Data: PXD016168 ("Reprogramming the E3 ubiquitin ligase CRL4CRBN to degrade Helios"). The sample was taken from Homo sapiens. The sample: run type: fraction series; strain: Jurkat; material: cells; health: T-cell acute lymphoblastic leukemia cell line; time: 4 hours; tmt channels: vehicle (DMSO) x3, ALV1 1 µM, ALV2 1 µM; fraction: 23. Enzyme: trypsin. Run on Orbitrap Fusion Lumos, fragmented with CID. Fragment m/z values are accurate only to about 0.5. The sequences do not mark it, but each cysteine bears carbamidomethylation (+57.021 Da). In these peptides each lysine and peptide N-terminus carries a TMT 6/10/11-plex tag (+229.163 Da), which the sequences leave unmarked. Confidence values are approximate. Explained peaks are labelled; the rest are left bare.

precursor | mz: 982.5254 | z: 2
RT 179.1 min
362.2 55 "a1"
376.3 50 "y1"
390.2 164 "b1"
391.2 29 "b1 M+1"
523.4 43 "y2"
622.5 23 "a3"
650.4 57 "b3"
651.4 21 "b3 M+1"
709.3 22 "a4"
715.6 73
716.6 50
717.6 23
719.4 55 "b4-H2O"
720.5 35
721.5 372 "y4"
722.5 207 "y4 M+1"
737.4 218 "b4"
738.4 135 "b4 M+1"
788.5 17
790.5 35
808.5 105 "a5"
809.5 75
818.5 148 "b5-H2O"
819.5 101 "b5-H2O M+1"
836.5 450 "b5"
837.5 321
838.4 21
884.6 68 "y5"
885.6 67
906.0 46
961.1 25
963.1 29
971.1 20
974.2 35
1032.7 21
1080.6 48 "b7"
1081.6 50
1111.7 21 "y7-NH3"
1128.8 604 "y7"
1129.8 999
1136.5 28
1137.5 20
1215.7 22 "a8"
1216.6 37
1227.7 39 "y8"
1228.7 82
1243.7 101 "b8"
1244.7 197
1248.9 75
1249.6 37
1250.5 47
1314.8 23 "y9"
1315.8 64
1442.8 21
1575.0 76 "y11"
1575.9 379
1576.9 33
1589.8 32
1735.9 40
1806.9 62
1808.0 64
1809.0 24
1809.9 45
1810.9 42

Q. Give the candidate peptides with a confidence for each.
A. CPYSVPFYPTFK (prob. 0.99)

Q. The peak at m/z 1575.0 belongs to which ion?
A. m/z: 1575.0 | Ion: y11 | Description: the last 11 residues (PYSVPFYPTFK), charge 1+

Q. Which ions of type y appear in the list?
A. y1, y2, y4, y5, y7, y8, y9 and y11.